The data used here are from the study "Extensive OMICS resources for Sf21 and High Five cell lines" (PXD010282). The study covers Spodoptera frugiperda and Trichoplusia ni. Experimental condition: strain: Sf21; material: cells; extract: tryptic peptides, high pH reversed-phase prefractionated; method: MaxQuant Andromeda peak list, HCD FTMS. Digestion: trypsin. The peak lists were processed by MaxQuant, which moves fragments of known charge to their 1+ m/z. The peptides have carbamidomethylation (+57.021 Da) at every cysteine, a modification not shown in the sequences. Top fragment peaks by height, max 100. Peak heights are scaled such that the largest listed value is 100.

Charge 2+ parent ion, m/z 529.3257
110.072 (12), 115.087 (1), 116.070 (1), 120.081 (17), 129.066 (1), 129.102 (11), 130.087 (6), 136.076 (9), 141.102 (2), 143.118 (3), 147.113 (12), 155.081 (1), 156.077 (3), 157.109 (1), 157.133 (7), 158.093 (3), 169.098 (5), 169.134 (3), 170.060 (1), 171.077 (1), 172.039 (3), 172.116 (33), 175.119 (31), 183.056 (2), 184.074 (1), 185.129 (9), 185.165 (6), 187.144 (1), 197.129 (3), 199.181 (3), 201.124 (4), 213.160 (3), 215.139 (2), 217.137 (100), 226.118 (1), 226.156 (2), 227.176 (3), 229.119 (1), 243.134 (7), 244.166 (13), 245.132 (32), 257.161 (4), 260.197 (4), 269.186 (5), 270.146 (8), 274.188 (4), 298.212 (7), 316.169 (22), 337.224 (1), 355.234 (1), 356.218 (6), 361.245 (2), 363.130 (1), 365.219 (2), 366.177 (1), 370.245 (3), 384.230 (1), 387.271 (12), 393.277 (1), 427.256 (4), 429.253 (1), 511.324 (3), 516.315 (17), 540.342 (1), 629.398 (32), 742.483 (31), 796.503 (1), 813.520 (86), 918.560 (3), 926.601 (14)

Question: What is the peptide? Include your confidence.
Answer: MLALLELVR, probability 0.99

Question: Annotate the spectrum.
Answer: y1-18 157.109 | int LA-28 157.133 | y1-17 158.093 | y1 175.119 | int LA 185.129 | int LV-28 185.165 | int LL-28 199.181 | int LV 213.160 | int LE-28 215.139 | a2 217.137 | int LL 227.176 | int LE 243.134 | b2 245.132 | y2-17 257.161 | y2 274.188 | int LAL 298.212 | b3 316.169 | int LLE 356.218 | y3-17 370.245 | y3 387.271 | int ALLE 427.256 | b4 429.253 | y4 516.315 | y5 629.398 | y6 742.483 | y7 813.520 | y8 926.601